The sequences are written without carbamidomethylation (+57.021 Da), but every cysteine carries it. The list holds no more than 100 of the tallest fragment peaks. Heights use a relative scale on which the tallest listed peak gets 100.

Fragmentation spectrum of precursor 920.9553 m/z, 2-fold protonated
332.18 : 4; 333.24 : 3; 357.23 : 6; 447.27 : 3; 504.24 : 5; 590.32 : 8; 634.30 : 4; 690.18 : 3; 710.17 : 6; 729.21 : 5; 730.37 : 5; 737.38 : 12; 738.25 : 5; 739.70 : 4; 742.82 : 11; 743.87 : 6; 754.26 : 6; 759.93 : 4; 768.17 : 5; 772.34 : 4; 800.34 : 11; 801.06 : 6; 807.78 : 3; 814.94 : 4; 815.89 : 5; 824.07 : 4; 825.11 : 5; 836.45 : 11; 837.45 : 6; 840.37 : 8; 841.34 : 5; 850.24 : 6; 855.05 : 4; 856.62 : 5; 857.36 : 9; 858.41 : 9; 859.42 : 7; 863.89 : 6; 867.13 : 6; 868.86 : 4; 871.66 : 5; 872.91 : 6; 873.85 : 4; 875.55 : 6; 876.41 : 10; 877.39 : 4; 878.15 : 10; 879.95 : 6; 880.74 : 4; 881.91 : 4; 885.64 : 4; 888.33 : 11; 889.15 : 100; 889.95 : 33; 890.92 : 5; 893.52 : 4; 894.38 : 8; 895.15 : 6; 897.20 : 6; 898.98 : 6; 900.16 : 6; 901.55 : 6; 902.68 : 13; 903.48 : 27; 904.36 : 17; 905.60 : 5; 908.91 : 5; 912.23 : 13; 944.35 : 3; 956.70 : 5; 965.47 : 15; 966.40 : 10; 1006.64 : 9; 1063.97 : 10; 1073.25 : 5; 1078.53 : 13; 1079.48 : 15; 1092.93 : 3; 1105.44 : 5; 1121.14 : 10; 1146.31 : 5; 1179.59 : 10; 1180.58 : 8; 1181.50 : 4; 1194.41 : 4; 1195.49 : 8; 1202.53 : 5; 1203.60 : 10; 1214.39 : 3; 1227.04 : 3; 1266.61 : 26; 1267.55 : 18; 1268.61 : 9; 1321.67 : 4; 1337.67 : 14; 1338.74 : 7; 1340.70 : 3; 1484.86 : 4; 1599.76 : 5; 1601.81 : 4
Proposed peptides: {"LQDFASTIEVM[+15.9949]EEGKK": "99%"}
Modified residues: oxidation on M11
Monoisotopic mass: 1839.8924 Da
Error: +2.0 ppm
Explained intensity: 30%
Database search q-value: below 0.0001
Protein's organism: Mus musculus
Explained peaks:
1266.61	y11
1267.55	y11 13C
965.47	y8
1337.67	y12
1078.53	y9
912.23	prec-H2O 2+
737.38	y6
836.45	y7
800.34	y14 2+
742.82	y13 2+
1179.59	y10
966.40	y8 13C
876.41	b8
858.41	b8-H2O
1180.58	y10 13C
590.32	y5
1338.74	y12 13C
837.45	y7 13C
357.23	b3
1599.76	y14
504.24	b4
738.25	y6 13C
634.30	a6
877.39	b8 13C
1484.86	y13
332.18	y3

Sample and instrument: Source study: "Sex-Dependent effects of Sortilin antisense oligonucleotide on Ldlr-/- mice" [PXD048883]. Sample origin: Mus musculus. Experimental condition: material: aortic arch; genotype: Ldlr knockout; medium: high-fat diet; time: 15 weeks of treatment; treatment: control antisense oligonucleotide (ASO-CT). The digestion used trypsin. Mass spectrometer Orbitrap Fusion Lumos, fragmentation CID. Low-resolution MS/MS; allow 0.5 m/z on fragment masses.